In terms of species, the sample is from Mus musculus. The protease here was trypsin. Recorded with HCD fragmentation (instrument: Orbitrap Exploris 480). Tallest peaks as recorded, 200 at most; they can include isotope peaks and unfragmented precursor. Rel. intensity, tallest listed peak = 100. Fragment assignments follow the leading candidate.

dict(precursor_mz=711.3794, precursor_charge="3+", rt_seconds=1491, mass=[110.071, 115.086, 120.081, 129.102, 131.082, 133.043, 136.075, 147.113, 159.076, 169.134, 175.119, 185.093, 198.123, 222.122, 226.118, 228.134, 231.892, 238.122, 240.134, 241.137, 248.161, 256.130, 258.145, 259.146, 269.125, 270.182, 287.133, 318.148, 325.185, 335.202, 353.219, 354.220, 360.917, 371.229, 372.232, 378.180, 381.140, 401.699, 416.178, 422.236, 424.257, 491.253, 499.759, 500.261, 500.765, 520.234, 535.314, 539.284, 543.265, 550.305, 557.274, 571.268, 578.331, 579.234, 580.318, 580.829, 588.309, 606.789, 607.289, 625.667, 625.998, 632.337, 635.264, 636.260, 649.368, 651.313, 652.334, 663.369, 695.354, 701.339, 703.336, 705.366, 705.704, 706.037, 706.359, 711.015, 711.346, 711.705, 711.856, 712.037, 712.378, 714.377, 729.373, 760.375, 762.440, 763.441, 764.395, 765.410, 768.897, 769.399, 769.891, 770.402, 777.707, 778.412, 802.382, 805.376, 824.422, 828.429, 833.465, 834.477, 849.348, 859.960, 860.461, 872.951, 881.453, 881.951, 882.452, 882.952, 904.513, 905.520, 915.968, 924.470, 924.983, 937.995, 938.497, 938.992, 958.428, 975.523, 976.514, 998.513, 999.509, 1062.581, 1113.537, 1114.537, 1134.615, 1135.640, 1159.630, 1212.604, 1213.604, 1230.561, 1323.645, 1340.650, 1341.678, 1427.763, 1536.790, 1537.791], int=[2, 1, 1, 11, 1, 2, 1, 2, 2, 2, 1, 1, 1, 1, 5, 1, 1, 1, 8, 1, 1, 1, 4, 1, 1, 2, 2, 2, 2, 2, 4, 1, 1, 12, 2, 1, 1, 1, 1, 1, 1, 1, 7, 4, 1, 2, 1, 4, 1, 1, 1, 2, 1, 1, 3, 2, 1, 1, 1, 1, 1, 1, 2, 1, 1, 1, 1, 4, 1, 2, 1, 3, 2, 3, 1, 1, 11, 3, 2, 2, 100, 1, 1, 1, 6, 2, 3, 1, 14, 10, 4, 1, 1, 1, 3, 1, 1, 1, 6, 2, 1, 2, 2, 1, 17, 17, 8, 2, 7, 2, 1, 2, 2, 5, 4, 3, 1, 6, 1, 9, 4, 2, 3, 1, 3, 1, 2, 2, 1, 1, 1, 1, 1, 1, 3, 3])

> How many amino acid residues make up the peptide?
18 residues.

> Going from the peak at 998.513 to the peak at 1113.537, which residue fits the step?
Delta = 115.024; match: aspartate (D) (residue mass 115.027).

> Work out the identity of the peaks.
ion	m/z
y_1	147.113
y_5	701.339
y_6	802.382
y_6++	401.699
y_8	998.513
y_8++	499.759
y_9	1113.537
y_9++	557.274
y_10	1212.604
y_13	1536.790
y_13++	768.897
y_15++	881.453
y_16++	937.995
y_16+++	625.667
b_2	258.145
b_3	371.229
b_10	1134.615
y_1-H2O	129.102
y_11-NH3	1323.645
b_2-H2O	240.134
b_3-H2O	353.219
b_5-H2O	578.331
int. PQ-CO	198.123
int. PQ	226.118
int. VQ	228.134
int. QPV	325.185
int. PVQV	424.257
int. PVQVD	539.284
int. PQPVQV	649.368
imm. H	110.071
imm. C(cam)	133.043
b_2-H2O isotope	241.137
b_2 isotope	259.146
b_3-H2O isotope	354.220
b_3 isotope	372.232
y_8++ isotope	500.261
y_8++ 2nd isotope	500.765
y_16+++ isotope	625.998
y_13++ isotope	769.399
y_15++ isotope	881.951
y_15++ 2nd isotope	882.452
y_15++ 3rd isotope	882.952
y_16++ isotope	938.497
y_16++ 2nd isotope	938.992
y_8 isotope	999.509
y_9 isotope	1114.537
y_10 isotope	1213.604
y_13 isotope	1537.791

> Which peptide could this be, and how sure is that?
* EKLPQPVQVDPVTHC[Carbamidomethyl]KEK (confidence 0.99)
Apparently also in the isolation window: TGQEYKPGNPSAAAVQTVSTK/3 at m/z 712.03, with b_2 159.076, y_2 248.161, b_3 287.133, b_4 416.178, y_6 663.369, y_7 762.440, y_9 904.513, y_11 1062.581, y_12 1159.630